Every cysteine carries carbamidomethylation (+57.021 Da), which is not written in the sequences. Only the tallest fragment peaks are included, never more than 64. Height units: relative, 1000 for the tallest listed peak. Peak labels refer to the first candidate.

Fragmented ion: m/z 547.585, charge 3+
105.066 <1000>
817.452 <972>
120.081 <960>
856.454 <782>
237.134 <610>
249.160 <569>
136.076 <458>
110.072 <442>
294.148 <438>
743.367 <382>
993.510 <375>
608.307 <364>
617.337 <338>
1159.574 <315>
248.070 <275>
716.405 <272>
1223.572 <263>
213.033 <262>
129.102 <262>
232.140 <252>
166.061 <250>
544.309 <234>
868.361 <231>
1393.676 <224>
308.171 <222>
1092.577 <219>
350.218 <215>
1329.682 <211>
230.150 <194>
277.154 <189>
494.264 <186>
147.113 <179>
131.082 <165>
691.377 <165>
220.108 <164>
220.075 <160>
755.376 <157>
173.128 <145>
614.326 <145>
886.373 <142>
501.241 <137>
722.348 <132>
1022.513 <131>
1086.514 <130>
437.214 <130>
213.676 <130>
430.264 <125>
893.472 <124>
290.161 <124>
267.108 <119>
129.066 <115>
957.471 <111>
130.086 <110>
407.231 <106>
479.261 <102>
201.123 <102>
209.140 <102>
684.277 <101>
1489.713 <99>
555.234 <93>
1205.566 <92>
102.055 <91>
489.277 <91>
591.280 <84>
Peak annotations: y1 +K at 147.113, y2 +M[+15.9949] at 294.148, y3 +I at 407.231, y4 +S at 494.264, y5 +N at 608.307, y6 +F at 755.376, y8 +TT at 957.471, y9 +E at 1086.514, y10 +H at 1223.572, y12 +GI at 1393.676, b2 +SC at 248.070, b5 +GIH at 555.234, b6 +E at 684.277, b8 +TT at 886.373, y1-H2O at 129.102, y1-NH3 at 130.086, y2-CH4SO at 230.150, y4-CH4SO at 430.264, y5-CH4SO at 544.309, y5-NH3 at 591.280, y6-CH4SO at 691.377, y8-CH4SO at 893.472, y9-CH4SO at 1022.513, y10-CH4SO at 1159.574, y10-H2O at 1205.566, y12-CH4SO at 1329.682, y13-CH4SO at 1489.713, b8-H2O at 868.361, a2 at 220.075, int GIH at 308.171, int GIHE at 437.214, Imm-E at 102.055, Imm-H at 110.072, Imm-F at 120.081
Possible peptides:
  SCGIHETTFNSIM[+15.9949]K 99%
Elemental formula: C68H109N19O24S2; Theoretical neutral mass: 1639.7334 Da; Matched intensity: 45%; Cleavages seen: 10 of 13; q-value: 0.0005; Specificity: one end was not made by the enzyme; Order not fixed by the main ion series: S1-C2, G3-I4

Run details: The sample is from Homo sapiens. Protease: trypsin. Run on Q Exactive HF. Note that fragments of known charge are reported as if singly charged.